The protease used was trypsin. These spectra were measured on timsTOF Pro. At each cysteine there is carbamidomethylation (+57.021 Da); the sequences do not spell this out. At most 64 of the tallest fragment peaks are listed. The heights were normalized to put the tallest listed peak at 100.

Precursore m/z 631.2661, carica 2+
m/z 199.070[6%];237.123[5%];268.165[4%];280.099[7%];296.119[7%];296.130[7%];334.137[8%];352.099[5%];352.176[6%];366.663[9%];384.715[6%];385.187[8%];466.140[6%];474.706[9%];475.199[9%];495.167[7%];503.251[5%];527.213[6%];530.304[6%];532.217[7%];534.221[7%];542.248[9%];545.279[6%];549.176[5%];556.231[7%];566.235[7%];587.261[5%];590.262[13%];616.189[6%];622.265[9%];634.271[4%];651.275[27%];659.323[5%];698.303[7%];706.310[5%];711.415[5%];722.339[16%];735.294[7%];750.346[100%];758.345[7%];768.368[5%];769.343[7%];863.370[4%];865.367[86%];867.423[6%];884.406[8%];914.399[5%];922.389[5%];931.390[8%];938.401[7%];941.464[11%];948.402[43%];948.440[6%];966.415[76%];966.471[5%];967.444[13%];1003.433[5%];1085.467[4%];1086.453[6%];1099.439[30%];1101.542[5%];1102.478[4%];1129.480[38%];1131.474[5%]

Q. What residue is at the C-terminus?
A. Asparagine [N].

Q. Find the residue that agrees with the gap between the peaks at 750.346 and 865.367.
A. The separation is 115.021, consistent with aspartate (D) at residue mass 115.027.

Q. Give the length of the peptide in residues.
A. Residues: 10.

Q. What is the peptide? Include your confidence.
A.
- RYDDTVDTYN | 0.98

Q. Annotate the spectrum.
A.
m/z 296.12: y2
m/z 651.28: b5
m/z 750.35: b6
m/z 865.37: b7
m/z 966.42: b8
m/z 1129.48: b9
m/z 495.17: y4-17
m/z 532.22: b4-18
m/z 366.66: b6-18^2
m/z 948.40: b8-18
m/z 474.71: b8-18^2
m/z 475.20: b8-17^2
m/z 556.23: b9-18^2
m/z 622.27: prec-18^2